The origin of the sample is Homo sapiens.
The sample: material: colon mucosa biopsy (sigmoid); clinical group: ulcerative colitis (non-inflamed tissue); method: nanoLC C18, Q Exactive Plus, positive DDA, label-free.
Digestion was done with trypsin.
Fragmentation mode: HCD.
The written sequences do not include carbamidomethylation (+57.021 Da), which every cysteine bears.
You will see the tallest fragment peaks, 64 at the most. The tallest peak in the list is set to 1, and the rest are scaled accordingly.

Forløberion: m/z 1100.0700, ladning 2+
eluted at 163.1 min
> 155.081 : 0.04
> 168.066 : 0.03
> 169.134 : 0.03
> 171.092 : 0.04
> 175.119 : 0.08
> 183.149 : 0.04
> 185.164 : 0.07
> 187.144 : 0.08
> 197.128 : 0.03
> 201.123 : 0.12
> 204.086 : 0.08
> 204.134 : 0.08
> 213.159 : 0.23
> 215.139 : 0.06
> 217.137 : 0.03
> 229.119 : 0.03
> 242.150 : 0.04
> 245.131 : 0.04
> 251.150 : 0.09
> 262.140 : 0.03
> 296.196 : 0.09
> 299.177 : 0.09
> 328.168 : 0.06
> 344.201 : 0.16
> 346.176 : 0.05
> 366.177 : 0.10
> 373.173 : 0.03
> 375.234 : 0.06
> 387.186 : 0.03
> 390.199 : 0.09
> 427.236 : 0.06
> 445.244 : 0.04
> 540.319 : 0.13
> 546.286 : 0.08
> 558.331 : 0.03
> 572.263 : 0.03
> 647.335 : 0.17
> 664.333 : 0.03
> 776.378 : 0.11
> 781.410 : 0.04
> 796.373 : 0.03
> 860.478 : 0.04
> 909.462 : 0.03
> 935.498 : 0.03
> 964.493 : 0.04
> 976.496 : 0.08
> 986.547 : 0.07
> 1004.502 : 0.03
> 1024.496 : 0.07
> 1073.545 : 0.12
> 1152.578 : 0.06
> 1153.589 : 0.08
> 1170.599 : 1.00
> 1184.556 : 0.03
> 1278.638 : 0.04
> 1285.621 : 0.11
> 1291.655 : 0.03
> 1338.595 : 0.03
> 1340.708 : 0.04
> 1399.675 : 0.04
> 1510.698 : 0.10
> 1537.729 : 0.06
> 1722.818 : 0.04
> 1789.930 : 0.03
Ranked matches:
- VLMLTLQNDPPSLETGVQDK via the M+1 peak (85%)
Mods: none
Chemical formula: C95H160N24O33S
Calculated mass: 2197.1300 Da
Bond coverage: 13 of 19
Precursor neutral mass: 2198.125 Da (M+1 peak)
Fragment matches: 1170.599 -> y11, 213.159 -> b2, 647.335 -> y6, 344.201 -> b3, 540.319 -> b5-H2O, 1073.545 -> y10, 201.123 -> internal-SL, 1285.621 -> y12, 776.378 -> y7, 1510.698 -> y14-NH3, 390.199 -> y3, 1153.589 -> y11-NH3, 976.496 -> y9, 187.144 -> internal-LT-CO, 546.286 -> y5, 185.164 -> a2, 328.168 -> internal-MLT-H2O, 215.139 -> internal-LT, 1152.578 -> y11-H2O, 346.176 -> internal-MLT, 242.150 -> internal-LQ, 245.131 -> internal-LM, 1399.675 -> y13, 1291.655 -> b12-H2O, 373.173 -> y3-NH3, 262.140 -> y2, 197.128 -> internal-LT-H2O, 217.137 -> internal-LM-CO, 387.186 -> internal-ETGV, 558.331 -> b5
Likely co-fragmented peptide: LHDINAQMVEDQGFLDSLR (2+, m/z 1101.04): 175.119 -> y1, 251.150 -> b2, 366.177 -> b3, 375.234 -> y3, 935.498 -> y8, 1278.638 -> y11, 1537.729 -> y13, 1722.818 -> y15